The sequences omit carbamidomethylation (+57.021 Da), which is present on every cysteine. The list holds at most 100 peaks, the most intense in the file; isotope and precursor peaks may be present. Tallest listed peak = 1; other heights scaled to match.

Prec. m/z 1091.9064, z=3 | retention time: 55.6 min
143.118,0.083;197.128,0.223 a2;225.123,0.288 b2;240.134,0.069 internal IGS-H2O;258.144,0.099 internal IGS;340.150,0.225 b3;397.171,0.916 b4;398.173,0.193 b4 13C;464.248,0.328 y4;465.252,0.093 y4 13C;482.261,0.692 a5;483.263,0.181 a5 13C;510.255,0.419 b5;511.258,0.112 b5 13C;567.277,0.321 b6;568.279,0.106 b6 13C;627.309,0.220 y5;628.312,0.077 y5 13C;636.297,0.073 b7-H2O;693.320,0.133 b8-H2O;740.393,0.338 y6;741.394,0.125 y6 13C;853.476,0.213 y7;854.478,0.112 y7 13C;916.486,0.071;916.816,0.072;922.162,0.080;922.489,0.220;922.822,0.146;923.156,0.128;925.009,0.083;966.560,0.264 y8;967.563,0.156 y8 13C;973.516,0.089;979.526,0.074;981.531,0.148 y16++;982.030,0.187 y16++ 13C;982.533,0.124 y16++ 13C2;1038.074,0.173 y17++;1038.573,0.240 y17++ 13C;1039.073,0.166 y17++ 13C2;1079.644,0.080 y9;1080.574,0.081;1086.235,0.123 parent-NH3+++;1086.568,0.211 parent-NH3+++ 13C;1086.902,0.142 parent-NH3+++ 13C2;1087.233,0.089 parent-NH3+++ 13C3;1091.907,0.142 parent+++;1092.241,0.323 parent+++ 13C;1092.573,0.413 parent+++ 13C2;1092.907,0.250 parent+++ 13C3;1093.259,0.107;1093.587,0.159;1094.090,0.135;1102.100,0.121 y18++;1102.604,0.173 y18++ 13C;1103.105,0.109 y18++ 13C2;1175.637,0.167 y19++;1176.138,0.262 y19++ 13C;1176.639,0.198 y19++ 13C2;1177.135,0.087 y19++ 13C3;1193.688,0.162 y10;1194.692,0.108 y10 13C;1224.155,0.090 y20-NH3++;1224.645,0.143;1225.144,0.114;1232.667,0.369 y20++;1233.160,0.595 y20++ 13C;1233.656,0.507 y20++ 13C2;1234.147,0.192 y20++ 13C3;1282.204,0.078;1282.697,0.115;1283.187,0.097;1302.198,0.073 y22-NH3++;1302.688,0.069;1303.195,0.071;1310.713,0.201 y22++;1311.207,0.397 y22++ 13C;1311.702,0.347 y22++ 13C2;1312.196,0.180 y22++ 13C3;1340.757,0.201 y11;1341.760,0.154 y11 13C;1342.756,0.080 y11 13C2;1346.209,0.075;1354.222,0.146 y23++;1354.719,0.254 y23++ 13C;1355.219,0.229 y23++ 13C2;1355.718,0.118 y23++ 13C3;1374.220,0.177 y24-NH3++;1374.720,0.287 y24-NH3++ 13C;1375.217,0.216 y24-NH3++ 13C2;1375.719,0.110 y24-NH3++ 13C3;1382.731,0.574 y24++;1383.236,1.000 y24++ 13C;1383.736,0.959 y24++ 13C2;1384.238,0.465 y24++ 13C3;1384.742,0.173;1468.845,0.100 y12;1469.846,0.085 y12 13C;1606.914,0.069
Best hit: (pyro)-QIDGIGSGVNFQLNNQHKFNILILYSTTR
Confidence: confident
Other candidates: none
Modifications: cyclisation to pyroglutamate on the N-terminus
Molecular formula: C147H229N41O44
Intensity explained: 88%
Backbone bonds with an ion: 20 of 28
Protein match: F-box only protein 4 (FBXO4, Q9UKT5)
Measured neutral mass: 3272.697 Da
Residues the ladder does not order: Q1-I2, G8-V9, N14-H17, S26-R29

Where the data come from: Sample organism: Homo sapiens. Digestion protease: trypsin. Fragmentation: HCD.